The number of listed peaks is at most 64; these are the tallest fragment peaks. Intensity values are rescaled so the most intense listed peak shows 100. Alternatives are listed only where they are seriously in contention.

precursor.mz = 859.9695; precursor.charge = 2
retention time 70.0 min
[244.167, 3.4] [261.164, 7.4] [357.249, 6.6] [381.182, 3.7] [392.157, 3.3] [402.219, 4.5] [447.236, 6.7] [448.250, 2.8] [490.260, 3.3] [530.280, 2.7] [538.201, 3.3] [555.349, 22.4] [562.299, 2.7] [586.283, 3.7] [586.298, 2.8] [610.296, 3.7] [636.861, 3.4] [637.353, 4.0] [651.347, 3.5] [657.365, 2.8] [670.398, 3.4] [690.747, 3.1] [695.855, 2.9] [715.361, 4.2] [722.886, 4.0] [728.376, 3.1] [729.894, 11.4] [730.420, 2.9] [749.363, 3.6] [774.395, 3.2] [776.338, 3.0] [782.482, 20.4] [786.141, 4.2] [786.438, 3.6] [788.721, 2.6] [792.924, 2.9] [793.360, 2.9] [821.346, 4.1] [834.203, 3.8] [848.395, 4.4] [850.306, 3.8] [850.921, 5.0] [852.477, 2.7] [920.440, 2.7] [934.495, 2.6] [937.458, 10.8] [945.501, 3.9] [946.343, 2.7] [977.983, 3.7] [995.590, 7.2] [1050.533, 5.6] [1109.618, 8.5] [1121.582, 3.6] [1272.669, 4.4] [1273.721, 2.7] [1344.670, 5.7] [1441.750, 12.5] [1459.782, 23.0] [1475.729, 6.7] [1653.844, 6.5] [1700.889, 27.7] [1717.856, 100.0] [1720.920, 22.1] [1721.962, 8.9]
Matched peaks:
244.17 y2
261.16 b2
357.25 y3
392.16 int YNN
447.24 b3
555.35 y5
610.30 b4
636.86 y11++
729.89 y12++
782.48 y7
786.44 y13++
821.35 b6-NH3
920.44 b7-NH3
937.46 b7
995.59 y9
1050.53 b8
1109.62 y10
1272.67 y11
1344.67 b11-H2O
1441.75 y12-NH3
Proposed sequence: FLWYNNVINPTLPK [0.99]
Formula: C84H123N19O20; Monoisotopic mass: 1717.9192 Da; Mass error: +3.1 ppm; Matched intensity: 32%; Backbone bonds with an ion: 10 of 13; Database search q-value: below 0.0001; Precursor neutral mass: 1717.924 Da

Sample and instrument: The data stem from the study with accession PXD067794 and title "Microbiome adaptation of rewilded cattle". The biological material was derived from Bos taurus. The sample: material: feces; setting: rewilded free-ranging herd, forest and coastal foraging; extract: microbial cell protein, in-gel tryptic digest. The digest was prepared with trypsin. Spectrometer: timsTOF Pro.